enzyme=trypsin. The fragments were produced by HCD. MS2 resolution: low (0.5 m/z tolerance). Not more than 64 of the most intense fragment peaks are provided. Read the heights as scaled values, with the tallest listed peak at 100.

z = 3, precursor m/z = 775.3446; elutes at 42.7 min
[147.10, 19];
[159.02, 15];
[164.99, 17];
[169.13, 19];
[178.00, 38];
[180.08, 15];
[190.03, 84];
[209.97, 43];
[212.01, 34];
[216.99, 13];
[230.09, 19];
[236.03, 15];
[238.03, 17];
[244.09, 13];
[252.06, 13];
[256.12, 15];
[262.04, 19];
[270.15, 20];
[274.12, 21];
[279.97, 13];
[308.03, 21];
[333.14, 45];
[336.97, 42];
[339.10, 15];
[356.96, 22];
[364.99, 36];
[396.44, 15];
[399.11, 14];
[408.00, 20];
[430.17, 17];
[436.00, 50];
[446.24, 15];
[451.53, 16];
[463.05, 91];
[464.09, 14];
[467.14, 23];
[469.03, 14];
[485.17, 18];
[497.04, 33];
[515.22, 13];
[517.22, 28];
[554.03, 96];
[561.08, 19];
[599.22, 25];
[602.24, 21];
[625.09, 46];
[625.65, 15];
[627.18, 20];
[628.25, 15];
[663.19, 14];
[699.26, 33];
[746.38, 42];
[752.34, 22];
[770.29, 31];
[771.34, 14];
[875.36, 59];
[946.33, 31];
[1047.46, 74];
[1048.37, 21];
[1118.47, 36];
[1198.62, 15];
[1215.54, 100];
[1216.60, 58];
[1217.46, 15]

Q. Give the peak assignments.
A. 147.10 = y1 +K | 262.04 = y2 +D | 333.14 = y3 +A | 446.24 = y4 +I | 517.22 = y5 +A | 746.38 = y7 +TQ | 875.36 = y8 +E | 946.33 = y9 +A | 1047.46 = y10 +T | 1118.47 = y11 +A | 1215.54 = y12 +P | 190.03 = b1 +[Acetyl]-M[Oxidation] | 336.97 = b2 +M[Oxidation] | 169.13 = b2²⁺ | 497.04 = b3 +C[Carbamidomethyl] | 554.03 = b4 +G | 625.09 = b5 +A | 244.09 = y2-H2O | 599.22 = y12-H2O²⁺ | 469.03 = a3 | 1048.37 = y10+i | 1216.60 = y12+i

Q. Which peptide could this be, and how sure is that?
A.
1. [Acetyl]-M[Oxidation]M[Oxidation]C[Carbamidomethyl]GAPSATQPATAETQAIADK, probability 0.99

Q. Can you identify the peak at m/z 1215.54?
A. The peak at m/z 1215.54 is the ion y12, which here means the last 12 residues (PATAETQAIADK), charge 1+.

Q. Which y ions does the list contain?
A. y1, y2, y3, y4, y5, y7, y8, y9, y10, y11 and y12.

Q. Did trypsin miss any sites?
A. Missed cleavages: none.